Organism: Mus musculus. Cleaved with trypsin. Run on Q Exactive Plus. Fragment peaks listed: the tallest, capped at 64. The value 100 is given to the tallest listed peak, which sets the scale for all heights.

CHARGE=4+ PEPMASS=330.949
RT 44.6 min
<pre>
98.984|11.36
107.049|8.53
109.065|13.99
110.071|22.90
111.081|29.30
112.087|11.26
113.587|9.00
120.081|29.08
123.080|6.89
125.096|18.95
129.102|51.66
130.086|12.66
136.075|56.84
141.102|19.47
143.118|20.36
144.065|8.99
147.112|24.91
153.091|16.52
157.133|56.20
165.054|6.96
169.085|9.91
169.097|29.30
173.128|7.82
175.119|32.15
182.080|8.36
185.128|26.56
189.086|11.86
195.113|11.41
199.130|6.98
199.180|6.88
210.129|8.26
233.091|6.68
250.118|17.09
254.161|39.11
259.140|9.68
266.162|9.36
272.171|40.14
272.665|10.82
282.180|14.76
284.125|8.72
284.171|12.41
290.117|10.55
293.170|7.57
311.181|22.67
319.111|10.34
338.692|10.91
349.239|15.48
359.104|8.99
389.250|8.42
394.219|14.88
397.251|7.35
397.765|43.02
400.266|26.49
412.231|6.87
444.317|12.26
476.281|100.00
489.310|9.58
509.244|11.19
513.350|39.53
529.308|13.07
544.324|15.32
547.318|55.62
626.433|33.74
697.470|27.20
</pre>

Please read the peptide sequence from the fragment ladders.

For precursor m/z 330.949 and charge 4+: neutral mass 1319.767 Da.

Take water plus a proton (19.018) as the start and read the y series from the C-terminus:
y1 175.119: +156.101 = R
y2 272.171: +97.052 = P
y3 400.266: +128.095 = K
y4 513.350: +113.084 = L/I
y5 626.433: +113.083 = L/I
y6 697.470: +71.037 = A
Difference between MH+ and the last y ion: 623.30 = residues left unassigned

b fragments, read from the N-terminus, starting with one proton (1.007):
b2 254.161: +253.154 = tentatively P + R, order unknown
b3 311.181: +57.020 = G
b4 412.231: +101.050 = T

Across the two ladders, b 412.231 to the complement of y 697.470: 212.08 = tentatively D + P, order unknown

Putting the steps together: [253.154 Da]GT[212.08 Da]ALLKPR. This is not a full sequence. Read L as L or I.

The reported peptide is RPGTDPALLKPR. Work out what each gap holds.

RP accounts for the 253.154 gap (calc. 253.154).
DP accounts for the 212.08 gap (calc. 212.080).
The whole peptide comes to 1319.767 Da, against 1319.767 measured.

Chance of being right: 0.99
Ion assignments:
| m/z | ion |
|---|---|
| 397.765 | y7^2 |
| 272.171 | y2 |
| 513.350 | y4 |
| 254.161 | b2 |
| 626.433 | y5 |
| 175.119 | y1 |
| 697.470 | y6 |
| 400.266 | y3 |
| 311.181 | b3 |
| 349.239 | y6^2 |
| 394.219 | b4-H2O |
| 282.180 | PAL internal |
| 112.087 | immonium R-NH3 |
| 509.244 | b5-H2O |
| 284.125 | DPA internal |
| 389.250 | y7-NH3^2 |
| 293.170 | b3-H2O |
| 412.231 | b4 |